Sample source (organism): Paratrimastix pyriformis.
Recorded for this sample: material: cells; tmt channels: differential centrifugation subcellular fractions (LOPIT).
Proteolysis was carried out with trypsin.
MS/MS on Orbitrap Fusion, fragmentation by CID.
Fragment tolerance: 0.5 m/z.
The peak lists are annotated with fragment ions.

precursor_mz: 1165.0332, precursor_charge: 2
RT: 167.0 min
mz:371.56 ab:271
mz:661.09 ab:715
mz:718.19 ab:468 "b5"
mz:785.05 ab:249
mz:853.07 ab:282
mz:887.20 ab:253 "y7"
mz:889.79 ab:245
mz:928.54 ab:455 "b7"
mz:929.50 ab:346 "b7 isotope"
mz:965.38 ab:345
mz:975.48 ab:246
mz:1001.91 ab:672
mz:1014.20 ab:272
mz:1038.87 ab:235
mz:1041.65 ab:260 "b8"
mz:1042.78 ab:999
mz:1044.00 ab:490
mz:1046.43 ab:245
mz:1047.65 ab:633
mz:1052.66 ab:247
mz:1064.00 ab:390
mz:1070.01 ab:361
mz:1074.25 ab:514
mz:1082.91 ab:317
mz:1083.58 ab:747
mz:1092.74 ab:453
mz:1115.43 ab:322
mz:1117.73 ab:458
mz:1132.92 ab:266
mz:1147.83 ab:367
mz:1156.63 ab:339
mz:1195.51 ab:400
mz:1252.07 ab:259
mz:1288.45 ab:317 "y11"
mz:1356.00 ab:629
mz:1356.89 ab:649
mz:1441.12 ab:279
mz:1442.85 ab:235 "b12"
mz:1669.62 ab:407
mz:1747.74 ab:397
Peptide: [TMT6plex]-SGTWGPILDQASC[Carbamidomethyl]GSC[Carbamidomethyl]WAF
Probability correct: 0.90
Modifications: a TMT 6/10/11-plex tag on the N-terminus, carbamidomethylation on C13 and carbamidomethylation on C16; Calculated monoisotopic mass: 2328.0506 Da; Bonds covered: 4 of 18; Protein match: Thiol protease aleurain (PAPYR_1118, A0ABQ8UUF0); Protein's organism: Paratrimastix pyriformis; Measured neutral mass: 2328.052 Da; Residues whose order the peaks leave open: S1-G5, P6-I7, D9-S12, C13-F19